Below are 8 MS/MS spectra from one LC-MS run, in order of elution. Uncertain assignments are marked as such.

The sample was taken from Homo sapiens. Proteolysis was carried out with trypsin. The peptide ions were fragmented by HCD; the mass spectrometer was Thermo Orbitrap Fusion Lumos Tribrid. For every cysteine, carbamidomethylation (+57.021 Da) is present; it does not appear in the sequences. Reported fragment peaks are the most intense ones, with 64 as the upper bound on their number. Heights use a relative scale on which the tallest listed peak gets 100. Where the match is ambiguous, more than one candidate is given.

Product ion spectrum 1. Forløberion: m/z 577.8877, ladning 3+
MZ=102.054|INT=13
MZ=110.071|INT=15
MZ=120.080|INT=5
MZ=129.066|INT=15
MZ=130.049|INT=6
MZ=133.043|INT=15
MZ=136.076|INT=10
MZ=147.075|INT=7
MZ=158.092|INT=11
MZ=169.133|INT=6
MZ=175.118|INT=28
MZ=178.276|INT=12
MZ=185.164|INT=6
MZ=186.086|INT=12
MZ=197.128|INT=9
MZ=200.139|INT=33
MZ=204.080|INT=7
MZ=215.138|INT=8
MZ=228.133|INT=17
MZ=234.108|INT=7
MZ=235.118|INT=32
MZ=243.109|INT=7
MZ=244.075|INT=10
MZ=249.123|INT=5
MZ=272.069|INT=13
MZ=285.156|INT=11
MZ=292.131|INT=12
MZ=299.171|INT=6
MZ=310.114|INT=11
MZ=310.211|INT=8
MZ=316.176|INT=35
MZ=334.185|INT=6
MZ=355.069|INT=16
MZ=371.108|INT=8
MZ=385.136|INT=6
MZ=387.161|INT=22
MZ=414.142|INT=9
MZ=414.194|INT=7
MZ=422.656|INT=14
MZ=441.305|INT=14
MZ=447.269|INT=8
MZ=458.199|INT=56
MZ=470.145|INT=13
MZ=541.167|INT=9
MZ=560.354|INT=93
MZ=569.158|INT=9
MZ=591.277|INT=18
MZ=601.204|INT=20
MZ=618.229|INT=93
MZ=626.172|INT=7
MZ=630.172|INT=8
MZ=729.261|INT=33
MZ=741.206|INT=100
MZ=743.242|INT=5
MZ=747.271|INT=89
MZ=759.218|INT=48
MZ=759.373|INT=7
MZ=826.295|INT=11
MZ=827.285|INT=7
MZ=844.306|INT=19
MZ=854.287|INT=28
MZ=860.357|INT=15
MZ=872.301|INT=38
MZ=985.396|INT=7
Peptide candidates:
#1 ECCHGDLLECAD[-18.0106]DR 45%
#2 ECCHGDLLECADD[-18.0106]R 45%
Too few site-determining ions to place the modification firmly.
Observed mass: 1730.641 Da
Ions assigned under the best match:
102.054 → a1
110.071 → imm H
133.043 → imm C(cam)
158.092 → y1-NH3
175.118 → y1
272.069 → b2-H2O
310.114 → int(HGD)
371.108 → b6-H2O 2+
387.161 → y3
458.199 → y4
470.145 → int(CHGD)
569.158 → b4-H2O
601.204 → y5-NH3
618.229 → y5
729.261 → y6-H2O
741.206 → b6-H2O
747.271 → y6
759.218 → b6
844.306 → a7
854.287 → b7-H2O
860.357 → y7
872.301 → b7

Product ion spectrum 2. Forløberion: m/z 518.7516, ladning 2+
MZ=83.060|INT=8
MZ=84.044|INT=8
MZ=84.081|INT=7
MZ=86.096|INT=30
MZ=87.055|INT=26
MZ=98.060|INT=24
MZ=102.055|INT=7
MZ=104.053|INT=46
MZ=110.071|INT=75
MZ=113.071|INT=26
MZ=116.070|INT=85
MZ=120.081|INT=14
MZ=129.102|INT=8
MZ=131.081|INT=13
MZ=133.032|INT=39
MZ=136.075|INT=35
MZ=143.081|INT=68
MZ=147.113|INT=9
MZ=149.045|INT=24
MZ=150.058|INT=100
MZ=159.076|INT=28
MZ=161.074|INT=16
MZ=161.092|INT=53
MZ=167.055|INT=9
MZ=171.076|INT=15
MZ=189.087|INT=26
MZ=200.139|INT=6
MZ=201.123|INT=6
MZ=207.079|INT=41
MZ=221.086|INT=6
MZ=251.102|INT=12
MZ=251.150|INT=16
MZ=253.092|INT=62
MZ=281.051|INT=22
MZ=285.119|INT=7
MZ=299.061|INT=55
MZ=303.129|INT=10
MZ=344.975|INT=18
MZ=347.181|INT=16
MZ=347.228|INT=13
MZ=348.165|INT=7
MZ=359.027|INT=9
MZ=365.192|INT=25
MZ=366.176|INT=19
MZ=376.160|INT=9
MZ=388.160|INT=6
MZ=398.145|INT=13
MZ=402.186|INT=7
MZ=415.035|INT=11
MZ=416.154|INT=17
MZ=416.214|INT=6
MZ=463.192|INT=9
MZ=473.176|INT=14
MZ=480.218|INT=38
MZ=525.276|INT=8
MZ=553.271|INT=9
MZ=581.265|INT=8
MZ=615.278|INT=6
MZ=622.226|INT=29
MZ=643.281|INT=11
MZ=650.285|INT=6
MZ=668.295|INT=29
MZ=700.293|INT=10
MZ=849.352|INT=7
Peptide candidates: unassigned
Observed mass: 1035.489 Da

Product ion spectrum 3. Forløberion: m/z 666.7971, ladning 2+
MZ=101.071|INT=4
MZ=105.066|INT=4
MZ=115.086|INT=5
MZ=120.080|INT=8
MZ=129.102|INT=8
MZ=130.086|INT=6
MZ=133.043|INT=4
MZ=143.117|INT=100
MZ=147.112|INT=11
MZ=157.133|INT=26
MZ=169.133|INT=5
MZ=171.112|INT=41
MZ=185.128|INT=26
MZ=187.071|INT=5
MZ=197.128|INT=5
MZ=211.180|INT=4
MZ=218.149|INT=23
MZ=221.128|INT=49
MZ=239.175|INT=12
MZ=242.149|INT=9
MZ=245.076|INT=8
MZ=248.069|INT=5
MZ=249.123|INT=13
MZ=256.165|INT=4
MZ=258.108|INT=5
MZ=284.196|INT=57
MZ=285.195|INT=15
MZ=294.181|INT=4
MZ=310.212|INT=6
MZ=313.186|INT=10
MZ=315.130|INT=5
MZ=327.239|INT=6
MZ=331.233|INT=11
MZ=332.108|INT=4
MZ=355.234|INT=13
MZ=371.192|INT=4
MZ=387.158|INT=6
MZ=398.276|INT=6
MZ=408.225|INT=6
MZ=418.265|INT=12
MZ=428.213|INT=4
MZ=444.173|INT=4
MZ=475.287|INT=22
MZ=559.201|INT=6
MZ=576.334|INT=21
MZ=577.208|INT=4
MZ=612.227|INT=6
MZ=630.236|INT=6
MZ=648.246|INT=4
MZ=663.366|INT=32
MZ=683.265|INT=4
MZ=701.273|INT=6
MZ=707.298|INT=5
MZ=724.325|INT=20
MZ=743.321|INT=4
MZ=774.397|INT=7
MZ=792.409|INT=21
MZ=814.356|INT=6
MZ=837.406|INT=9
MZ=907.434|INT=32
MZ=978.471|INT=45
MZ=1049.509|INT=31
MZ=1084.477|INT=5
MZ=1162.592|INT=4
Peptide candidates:
#1 TFSCLGGSDNFK 90%
Monoisotopic mass: 1331.5816 Da
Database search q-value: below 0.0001
Observed mass: 1331.580 Da
Ions assigned:
120.080 → imm F
129.102 → y1-H2O
130.086 → y1-NH3
133.043 → imm C(cam)
147.112 → y1
221.128 → a2
249.123 → b2
294.181 → y2
408.225 → y3
707.298 → y7-NH3
724.325 → y7
837.406 → y8
1084.477 → y10

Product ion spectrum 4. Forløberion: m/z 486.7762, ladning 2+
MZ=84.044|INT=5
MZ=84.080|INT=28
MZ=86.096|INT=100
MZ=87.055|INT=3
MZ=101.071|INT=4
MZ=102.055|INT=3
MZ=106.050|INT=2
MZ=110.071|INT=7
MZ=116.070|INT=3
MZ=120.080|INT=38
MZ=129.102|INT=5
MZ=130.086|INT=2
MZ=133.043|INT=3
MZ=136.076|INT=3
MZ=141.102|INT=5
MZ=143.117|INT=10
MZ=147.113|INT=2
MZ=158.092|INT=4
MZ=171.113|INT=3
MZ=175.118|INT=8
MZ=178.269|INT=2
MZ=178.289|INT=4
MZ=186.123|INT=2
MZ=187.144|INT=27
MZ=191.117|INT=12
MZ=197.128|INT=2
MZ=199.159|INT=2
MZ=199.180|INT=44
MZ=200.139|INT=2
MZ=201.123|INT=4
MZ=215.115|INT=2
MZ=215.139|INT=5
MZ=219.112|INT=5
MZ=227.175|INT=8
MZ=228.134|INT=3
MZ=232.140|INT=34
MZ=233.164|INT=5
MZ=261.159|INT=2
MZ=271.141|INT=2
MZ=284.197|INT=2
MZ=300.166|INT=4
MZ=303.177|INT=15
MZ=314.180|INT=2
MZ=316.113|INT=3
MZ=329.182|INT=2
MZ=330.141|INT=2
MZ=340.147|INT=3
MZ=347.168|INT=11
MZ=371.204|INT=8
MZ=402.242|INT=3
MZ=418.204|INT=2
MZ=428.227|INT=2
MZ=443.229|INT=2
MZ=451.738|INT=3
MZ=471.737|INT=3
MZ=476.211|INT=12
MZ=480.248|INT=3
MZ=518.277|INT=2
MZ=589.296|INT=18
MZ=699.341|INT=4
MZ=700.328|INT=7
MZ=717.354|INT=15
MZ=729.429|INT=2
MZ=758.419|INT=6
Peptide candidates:
#1 TINLLDQR 40%
Observed mass: 971.538 Da
Ions assigned:
84.044 → imm Q-NH3
86.096 → imm L/I
87.055 → imm N
101.071 → imm Q
158.092 → y1-NH3
175.118 → y1
187.144 → a2
197.128 → b2-H2O
215.139 → b2
303.177 → y2
314.180 → y5-NH3 2+
329.182 → b3
418.204 → y3
758.419 → y6

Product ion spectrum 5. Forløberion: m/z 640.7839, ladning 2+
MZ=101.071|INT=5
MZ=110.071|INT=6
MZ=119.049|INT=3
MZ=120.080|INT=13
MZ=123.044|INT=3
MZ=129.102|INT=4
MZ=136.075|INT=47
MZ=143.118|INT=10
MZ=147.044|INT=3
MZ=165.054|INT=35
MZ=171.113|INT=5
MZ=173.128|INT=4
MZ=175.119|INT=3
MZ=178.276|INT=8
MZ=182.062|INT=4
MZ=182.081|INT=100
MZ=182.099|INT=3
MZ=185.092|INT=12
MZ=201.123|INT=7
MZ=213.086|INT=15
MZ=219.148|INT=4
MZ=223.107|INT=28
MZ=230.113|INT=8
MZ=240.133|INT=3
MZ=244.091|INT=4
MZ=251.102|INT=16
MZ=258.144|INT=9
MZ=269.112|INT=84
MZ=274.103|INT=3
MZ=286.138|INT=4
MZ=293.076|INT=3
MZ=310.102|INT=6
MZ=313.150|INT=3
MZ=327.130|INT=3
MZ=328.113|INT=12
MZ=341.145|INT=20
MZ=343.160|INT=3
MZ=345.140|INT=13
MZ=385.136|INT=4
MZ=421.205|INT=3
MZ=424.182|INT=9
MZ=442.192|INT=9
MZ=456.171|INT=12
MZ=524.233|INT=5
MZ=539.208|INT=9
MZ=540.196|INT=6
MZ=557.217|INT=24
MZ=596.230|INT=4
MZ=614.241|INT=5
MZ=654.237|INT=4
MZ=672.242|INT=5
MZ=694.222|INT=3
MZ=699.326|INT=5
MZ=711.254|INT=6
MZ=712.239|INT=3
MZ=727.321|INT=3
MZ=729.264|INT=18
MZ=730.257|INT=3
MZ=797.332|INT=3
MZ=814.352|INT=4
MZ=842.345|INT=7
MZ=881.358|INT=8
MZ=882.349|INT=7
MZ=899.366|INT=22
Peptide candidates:
#1 DPDQTDGLGLSY 99%
Monoisotopic mass: 1279.5568 Da
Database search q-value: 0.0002
Observed mass: 1279.553 Da
Ions assigned:
101.071 → imm Q
136.075 → imm Y
143.118 → int(GL-CO)
171.113 → int(GL)
173.128 → int(LS-CO)
182.081 → y1
185.092 → a2
201.123 → int(LS)
213.086 → b2
230.113 → int(QT)
240.133 → int(GLS-H2O)
244.091 → int(DQ)
251.102 → y2-H2O
258.144 → int(GLS)
269.112 → y2
274.103 → int(TDG)
286.138 → int(DGL)
310.102 → b3-H2O
327.130 → int(DQT-H2O)
328.113 → b3
341.145 → int(PDQ)
343.160 → int(DGLG)
345.140 → int(DQT)
421.205 → y4-H2O
442.192 → int(PDQT)
456.171 → b4
539.208 → b5-H2O
540.196 → b5-NH3
557.217 → b5
614.241 → int(PDQTDG)
654.237 → b6-H2O
672.242 → b6
711.254 → b7-H2O
712.239 → b7-NH3
729.264 → b7
814.352 → a8
842.345 → b8
881.358 → b9-H2O
882.349 → b9-NH3
899.366 → b9

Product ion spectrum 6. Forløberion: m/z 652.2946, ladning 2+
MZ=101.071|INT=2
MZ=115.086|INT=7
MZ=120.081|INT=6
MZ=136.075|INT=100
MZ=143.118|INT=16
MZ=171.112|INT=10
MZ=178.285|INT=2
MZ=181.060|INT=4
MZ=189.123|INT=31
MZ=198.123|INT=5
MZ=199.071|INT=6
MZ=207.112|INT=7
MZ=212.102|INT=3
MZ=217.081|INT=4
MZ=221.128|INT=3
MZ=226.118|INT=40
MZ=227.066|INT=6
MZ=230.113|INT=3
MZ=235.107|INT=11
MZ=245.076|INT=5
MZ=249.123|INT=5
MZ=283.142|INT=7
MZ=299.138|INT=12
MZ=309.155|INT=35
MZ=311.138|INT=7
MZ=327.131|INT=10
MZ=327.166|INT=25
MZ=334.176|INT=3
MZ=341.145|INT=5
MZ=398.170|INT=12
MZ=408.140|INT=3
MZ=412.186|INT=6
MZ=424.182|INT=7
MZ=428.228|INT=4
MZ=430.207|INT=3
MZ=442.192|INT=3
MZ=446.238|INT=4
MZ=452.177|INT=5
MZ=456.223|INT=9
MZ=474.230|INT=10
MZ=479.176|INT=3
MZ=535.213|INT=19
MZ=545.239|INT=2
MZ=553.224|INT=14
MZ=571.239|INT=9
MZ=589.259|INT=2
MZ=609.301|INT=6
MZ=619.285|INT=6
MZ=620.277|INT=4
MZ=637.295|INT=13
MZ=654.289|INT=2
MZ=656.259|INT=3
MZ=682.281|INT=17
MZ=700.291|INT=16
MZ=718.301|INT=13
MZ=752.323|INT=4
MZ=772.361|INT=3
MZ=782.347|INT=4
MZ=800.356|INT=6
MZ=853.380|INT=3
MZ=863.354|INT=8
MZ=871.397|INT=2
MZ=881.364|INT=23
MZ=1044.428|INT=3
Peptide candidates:
#1 EDPQTFYYAVA 99%
Monoisotopic mass: 1302.5768 Da
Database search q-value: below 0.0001
Observed mass: 1302.575 Da
Ions assigned:
101.071 → imm Q
120.081 → imm F
136.075 → imm Y
171.112 → y2-H2O
189.123 → y2
217.081 → a2
227.066 → b2-H2O
245.076 → b2
309.155 → int(PQT-H2O)
327.166 → int(PQT)
334.176 → int(YAV)
341.145 → int(DPQ)
398.170 → int(YYA)
412.186 → int(TFY)
442.192 → int(DPQT)
452.177 → b4-H2O
474.230 → int(PQTF)
545.239 → int(FYYA)
553.224 → b5-H2O
571.239 → b5
637.295 → int(PQTFY)
700.291 → b6-H2O
718.301 → b6
800.356 → int(PQTFYY)
863.354 → b7-H2O
881.364 → b7
1044.428 → b8

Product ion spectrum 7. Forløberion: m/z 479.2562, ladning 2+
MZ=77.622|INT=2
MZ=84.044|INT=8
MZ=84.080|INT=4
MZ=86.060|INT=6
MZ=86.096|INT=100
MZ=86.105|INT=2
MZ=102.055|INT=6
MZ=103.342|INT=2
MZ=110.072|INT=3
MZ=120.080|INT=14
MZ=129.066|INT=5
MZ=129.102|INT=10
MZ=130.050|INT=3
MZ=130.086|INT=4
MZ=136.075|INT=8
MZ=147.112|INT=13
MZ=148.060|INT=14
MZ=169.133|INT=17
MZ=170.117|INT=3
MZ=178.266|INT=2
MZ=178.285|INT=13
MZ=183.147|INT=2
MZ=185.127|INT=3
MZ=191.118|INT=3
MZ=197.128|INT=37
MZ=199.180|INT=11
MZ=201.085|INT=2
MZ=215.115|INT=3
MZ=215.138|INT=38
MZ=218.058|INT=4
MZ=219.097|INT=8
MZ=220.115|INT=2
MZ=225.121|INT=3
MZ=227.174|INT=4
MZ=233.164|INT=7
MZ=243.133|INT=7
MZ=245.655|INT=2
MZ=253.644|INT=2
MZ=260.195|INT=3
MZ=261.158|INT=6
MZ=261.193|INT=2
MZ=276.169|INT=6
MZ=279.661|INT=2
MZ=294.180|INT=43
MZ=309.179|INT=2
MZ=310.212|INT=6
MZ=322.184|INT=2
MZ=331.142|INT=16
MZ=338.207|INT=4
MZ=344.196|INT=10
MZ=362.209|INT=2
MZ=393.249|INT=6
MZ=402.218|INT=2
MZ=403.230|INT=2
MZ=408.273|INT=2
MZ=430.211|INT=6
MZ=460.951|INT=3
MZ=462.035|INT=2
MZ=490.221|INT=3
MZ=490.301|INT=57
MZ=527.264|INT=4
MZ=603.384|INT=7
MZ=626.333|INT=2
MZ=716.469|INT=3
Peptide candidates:
#1 CGLVPVLAE 85%
Monoisotopic mass: 956.5001 Da
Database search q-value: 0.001
Observed mass: 956.498 Da
Ions assigned:
84.044 → imm E-H2O
86.096 → imm L/I
102.055 → imm E
130.050 → y1-H2O
148.060 → y1
201.085 → y2-H2O
218.058 → b2
219.097 → y2
310.212 → int(LVP)
331.142 → b3
402.218 → a4
430.211 → b4
527.264 → b5
626.333 → b6

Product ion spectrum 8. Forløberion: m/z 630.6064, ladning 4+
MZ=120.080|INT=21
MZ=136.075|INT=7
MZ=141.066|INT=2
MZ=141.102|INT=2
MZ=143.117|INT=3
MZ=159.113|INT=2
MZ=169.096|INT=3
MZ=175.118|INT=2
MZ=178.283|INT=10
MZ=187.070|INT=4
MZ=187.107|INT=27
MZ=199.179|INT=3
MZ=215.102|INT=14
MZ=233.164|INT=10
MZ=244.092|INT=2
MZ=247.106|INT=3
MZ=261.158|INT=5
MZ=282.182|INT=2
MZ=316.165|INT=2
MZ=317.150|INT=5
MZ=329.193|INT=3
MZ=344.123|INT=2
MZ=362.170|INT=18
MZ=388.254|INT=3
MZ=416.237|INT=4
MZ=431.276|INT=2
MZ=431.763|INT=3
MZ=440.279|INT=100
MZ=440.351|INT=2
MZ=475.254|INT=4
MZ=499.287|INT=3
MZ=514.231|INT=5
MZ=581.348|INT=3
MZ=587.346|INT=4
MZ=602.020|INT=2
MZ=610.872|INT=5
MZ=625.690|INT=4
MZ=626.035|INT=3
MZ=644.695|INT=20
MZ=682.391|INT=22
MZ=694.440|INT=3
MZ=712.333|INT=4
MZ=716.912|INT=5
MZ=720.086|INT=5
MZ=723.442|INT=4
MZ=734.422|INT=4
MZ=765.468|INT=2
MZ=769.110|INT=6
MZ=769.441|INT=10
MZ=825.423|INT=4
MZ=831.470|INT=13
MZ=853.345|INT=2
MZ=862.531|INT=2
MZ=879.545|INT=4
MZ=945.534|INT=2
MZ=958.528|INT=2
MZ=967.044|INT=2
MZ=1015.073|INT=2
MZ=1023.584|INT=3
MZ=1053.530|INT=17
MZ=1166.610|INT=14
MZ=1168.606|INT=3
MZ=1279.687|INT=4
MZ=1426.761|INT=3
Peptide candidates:
#1 N[+0.9840]VFIIGATNRPDIIDPAILRPGR 95%
Monoisotopic mass: 2518.4020 Da
Observed mass: 2518.396 Da
Ions assigned:
120.080 → imm F
141.102 → int(PA-CO)
169.096 → int(PA)
175.118 → y1
187.107 → a2
215.102 → b2
233.164 → int(FI-CO)
261.158 → int(FI)
282.182 → int(PAI)
329.193 → y3
362.170 → b3
431.763 → y8-NH3 2+
440.279 → y8 2+
475.254 → b4
581.348 → y5-NH3
610.872 → y11 2+
625.690 → y17 3+
644.695 → y18 3+
682.391 → y19 3+
694.440 → y6-NH3
716.912 → y13 2+
720.086 → y20 3+
765.468 → y7-NH3
769.110 → y21 3+
769.441 → y21 3+ isotope
862.531 → y8-NH3
879.545 → y8